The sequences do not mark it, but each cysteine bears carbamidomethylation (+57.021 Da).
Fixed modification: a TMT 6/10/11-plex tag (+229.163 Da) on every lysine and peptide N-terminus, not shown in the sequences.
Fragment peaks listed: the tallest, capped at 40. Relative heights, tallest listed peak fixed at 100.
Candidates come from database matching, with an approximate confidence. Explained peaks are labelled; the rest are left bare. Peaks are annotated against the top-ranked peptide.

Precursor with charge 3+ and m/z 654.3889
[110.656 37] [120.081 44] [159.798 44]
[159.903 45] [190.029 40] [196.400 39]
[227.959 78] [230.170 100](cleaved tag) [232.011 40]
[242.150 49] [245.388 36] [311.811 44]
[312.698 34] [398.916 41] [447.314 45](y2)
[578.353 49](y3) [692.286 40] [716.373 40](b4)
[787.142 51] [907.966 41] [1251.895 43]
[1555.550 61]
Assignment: EQTQTVLQLLMAK
Estimated confidence: fairly high, 90%
Modified residues: only the fixed ones | Chemical formula: C81[13C]8H155N19[15N]2O25S | Mass error: +0.8 ppm | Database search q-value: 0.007 | Precursor neutral mass: 1960.145 Da | Order not shown by the fragments: E1-Q4, T5-L10, A12-K13

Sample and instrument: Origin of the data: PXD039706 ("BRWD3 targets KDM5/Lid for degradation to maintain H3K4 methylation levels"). Sample organism: Drosophila melanogaster. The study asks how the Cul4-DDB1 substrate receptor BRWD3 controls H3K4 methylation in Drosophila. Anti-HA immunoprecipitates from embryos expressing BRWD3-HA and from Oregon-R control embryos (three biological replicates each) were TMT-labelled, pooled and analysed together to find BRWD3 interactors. Sample details: material: embryos; time: 18-24 h after egg laying; extract: anti-HA immunoprecipitation; mixed conditions: BRWD3-HA IP and Oregon-R control IP, 3 replicates each. Digestion was done with trypsin. Instrument: Orbitrap Fusion (fragmentation by HCD).